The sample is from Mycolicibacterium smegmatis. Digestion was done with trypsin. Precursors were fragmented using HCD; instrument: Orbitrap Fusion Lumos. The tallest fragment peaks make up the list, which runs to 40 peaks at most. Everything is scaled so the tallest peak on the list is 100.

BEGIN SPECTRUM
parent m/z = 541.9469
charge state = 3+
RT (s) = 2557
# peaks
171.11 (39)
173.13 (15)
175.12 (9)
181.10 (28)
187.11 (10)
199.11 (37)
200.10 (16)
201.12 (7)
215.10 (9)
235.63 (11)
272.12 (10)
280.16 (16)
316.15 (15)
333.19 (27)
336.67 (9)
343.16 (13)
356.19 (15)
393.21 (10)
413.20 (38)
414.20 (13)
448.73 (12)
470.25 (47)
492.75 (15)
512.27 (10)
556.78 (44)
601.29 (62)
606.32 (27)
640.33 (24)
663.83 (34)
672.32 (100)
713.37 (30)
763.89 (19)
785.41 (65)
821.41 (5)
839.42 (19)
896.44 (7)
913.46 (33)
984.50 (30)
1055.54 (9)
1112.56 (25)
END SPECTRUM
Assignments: 672.32: y6, 785.41: y7, 601.29: y5, 470.25: y4, 556.78: y11 2+, 171.11: a2, 413.20: b4, 199.11: b2, 663.83: y13 2+, 913.46: y8, 713.37: y14 2+, 984.50: y9, 181.10: b2-H2O, 606.32: y12 2+, 333.19: y3, 1112.56: y11, 640.33: b7, 763.89: y15 2+, 839.42: b9, 200.10: AQ internal, 280.16: b3-H2O, 173.13: TV-CO internal, 316.15: TVD internal, 492.75: y9 2+, 343.16: DVGA internal, 448.73: y8-NH3 2+, 235.63: y4 2+, 272.12: DVG internal, 187.11: VD-CO internal, 393.21: y7 2+, 512.27: b5, 215.10: VD internal, 336.67: y6 2+, 175.12: y1, 1055.54: y10, 896.44: y8-NH3, 201.12: TV internal, 821.41: b9-H2O
Peptide call: PTVDVGAAQLAMHSAR
Match confidence: 99%
Modifications: none
Molecular formula: C68H114N22O22S
Error: -0.6 ppm
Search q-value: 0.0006
From protein: Probable M18 family aminopeptidase 2 (apeB, I7FLC6)
Measured neutral mass: 1622.819 Da
Order taken from the database: S14-A15